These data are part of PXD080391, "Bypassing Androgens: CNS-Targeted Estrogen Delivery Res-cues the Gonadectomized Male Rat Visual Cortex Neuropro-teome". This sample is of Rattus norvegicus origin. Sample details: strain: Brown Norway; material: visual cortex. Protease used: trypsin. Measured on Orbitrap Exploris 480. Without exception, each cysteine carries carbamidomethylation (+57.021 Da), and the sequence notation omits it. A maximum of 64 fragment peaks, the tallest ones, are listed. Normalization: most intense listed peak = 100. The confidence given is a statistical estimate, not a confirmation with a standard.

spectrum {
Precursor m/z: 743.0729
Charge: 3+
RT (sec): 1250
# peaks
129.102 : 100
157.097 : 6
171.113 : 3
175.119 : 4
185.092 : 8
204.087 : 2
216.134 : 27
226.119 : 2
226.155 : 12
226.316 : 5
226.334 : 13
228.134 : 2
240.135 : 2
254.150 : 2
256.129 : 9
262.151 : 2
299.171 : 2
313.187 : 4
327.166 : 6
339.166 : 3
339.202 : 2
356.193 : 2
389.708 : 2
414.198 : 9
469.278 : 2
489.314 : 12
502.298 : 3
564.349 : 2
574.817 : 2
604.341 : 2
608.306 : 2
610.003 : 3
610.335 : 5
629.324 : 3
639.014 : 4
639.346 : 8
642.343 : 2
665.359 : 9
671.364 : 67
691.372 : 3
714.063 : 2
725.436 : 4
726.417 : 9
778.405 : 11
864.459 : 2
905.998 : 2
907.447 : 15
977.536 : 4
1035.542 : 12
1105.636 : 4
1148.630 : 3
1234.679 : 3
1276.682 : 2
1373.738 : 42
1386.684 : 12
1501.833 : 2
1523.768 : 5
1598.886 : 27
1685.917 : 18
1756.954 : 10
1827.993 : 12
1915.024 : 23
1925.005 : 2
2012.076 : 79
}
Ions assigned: 175.12 -> y1; 262.15 -> y2; 489.31 -> y4; 604.34 -> y5; 691.37 -> y6; 778.41 -> y7; 389.71 -> y7++; 907.45 -> y8; 1035.54 -> y9; 1148.63 -> y10; 574.82 -> y10++; 610.34 -> y11++; 1276.68 -> y12; 1373.74 -> y13; 1501.83 -> y14; 1598.89 -> y15; 1685.92 -> y16; 1756.95 -> y17; 1827.99 -> y18; 1915.02 -> y19; 639.01 -> y19+++; 2012.08 -> y20; 671.36 -> y20+++; 714.06 -> y21+++; 216.13 -> b2; 313.19 -> b3; 157.10 -> b3++; 629.32 -> b7; 185.09 -> internal PS; 226.12 -> internal PGA; 226.16 -> internal KP; 256.13 -> internal PSA; 327.17 -> internal PSAA; 339.20 -> internal PGAL; 414.20 -> internal PSAAS; 564.35 -> internal PKPGAL; 639.35 -> y19+++ 13C
Leading candidate: SKPSAASPKPGALKESSDKVSR (confidence 0.99)
Modified residues: none
Calculated mass: 2226.1968 Da
Precursor mass error: +0.0 ppm
Bond coverage: 20 of 21
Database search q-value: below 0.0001
Protein: Microtubule-associated protein 1B (Map1b, P15205)
Measured neutral mass: 2226.197 Da
Stretches of unproven order: K19-V20